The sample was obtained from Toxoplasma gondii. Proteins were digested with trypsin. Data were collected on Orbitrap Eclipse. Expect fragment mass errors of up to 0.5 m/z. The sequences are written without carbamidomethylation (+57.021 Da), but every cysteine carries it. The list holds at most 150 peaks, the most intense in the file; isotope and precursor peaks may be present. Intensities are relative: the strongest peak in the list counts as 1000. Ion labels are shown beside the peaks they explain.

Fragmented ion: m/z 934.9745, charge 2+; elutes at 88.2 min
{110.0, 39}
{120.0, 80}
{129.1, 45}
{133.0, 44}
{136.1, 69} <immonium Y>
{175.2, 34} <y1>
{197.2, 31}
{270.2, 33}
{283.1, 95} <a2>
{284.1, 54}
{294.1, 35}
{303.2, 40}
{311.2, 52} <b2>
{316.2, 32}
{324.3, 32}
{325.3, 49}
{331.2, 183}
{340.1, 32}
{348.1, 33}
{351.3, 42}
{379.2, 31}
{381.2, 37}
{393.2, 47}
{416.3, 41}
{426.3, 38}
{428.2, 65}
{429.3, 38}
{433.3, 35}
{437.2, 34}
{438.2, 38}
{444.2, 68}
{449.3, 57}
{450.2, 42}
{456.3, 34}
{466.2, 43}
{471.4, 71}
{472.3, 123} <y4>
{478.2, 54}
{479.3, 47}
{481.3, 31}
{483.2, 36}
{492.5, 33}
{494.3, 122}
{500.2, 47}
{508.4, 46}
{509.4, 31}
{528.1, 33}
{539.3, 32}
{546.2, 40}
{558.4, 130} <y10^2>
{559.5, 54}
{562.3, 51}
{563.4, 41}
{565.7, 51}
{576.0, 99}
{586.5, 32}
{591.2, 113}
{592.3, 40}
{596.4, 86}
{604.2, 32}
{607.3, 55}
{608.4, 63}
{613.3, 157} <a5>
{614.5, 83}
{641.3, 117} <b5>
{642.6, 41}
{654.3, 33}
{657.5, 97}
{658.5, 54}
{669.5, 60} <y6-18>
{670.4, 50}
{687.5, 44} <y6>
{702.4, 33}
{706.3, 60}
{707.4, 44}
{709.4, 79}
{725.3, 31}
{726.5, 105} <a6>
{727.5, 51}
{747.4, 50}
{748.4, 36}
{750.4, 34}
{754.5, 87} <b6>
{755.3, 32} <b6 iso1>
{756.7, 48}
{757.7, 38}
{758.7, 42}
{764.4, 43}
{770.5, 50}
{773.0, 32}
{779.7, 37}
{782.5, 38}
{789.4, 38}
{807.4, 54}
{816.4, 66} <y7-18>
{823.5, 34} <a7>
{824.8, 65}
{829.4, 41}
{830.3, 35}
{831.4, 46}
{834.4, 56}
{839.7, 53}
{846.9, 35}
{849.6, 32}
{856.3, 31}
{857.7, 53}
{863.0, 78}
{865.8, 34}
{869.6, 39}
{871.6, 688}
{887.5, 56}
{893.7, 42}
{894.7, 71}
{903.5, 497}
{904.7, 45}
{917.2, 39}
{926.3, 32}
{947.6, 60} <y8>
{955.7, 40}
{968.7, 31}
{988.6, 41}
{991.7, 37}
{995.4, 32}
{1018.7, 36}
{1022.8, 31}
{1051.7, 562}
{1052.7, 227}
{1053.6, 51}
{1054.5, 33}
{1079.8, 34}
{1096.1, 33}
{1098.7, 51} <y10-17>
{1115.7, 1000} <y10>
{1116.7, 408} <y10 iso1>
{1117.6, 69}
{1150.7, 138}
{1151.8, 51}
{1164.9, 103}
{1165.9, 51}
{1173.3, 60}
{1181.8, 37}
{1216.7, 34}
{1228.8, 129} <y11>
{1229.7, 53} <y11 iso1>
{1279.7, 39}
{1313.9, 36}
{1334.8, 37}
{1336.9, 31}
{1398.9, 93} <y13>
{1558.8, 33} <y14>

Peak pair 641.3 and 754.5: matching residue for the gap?
Difference 113.2, in line with leucine or isoleucine (L/I) (residue mass 113.1).

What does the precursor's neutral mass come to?
1867.934 Da, the result of (m/z minus 1.00728) times 2.

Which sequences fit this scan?
FYCGLLPALM[Oxidation]QSPLSR
Confidence in the match: secure
Next best: none in contention

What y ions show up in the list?
y1, y4, y6, y8, y10, y11, y13 and y14.